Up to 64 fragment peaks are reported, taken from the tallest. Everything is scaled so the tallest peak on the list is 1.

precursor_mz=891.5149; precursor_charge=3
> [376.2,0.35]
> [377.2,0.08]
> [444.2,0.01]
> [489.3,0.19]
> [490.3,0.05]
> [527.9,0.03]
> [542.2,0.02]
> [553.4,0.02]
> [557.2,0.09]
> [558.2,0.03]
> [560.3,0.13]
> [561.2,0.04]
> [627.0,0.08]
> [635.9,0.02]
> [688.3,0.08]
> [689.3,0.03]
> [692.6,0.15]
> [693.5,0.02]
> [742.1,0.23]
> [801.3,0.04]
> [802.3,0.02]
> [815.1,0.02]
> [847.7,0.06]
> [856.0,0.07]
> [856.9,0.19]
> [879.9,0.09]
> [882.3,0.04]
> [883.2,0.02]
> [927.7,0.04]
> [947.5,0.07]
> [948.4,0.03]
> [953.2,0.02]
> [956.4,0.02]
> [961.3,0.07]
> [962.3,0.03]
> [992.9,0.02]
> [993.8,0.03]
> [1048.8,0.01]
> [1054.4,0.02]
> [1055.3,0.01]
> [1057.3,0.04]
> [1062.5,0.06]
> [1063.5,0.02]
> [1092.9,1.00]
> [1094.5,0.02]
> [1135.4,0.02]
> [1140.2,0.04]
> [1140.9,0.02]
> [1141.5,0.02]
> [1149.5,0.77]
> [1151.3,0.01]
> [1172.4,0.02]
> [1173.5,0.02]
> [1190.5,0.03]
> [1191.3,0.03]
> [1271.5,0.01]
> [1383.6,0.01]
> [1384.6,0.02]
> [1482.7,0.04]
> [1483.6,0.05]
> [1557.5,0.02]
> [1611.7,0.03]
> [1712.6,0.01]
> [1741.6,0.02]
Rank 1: [TMT6plex]-ITIPEVATSELVQTC[Carbamidomethyl]LQAIK[TMT6plex] (99%)
Elemental formula: C113[13C]8H208N26[15N]2O36S
Monoisotopic mass: 2671.5236 Da
Organism: Mus musculus
Neutral mass: 2671.523 Da
Stretches of unproven order: I1-T2, P4-V6, E10-L11
Labelled peaks: 376.2 [y1] | 489.3 [y2] | 560.3 [y3] | 688.3 [y4] | 801.3 [y5] | 961.3 [y6] | 1062.5 [y7] | 1190.5 [y8] | 444.2 [b2] | 557.2 [b3] | 882.3 [b6] | 953.2 [b7] | 1054.4 [b8] | 1141.5 [b9] | 1383.6 [b11] | 692.6 [b11++] | 1482.7 [b12] | 742.1 [b12++] | 856.9 [b14++] | 1092.9 [b18++] | 1149.5 [b19++] | 627.0 [b10-H2O++] | 377.2 [y1 isotope] | 490.3 [y2 isotope] | 558.2 [b3 isotope] | 561.2 [y3 isotope] | 689.3 [y4 isotope] | 802.3 [y5 isotope] | 883.2 [b6 isotope] | 962.3 [y6 isotope] | 1055.3 [b8 isotope] | 1063.5 [y7 isotope]

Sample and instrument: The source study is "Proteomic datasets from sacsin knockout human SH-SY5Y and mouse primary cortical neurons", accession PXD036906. The sample was obtained from Mus musculus. The study asks how loss of sacsin, the protein mutated in the inherited cerebellar ataxia ARSACS, causes cellular deficits. Sacsin knockout and wild type human SH-SY5Y cells and mouse primary cortical neurons were profiled by proteome, phosphoproteome, kinome and surfaceome analyses. The single run here is a TMT-multiplexed primary neuron proteome search result that combines both genotypes. Proteins were subjected to digestion with trypsin. Fragmentation technique: CID. Low-resolution MS/MS; allow 0.5 m/z on fragment masses.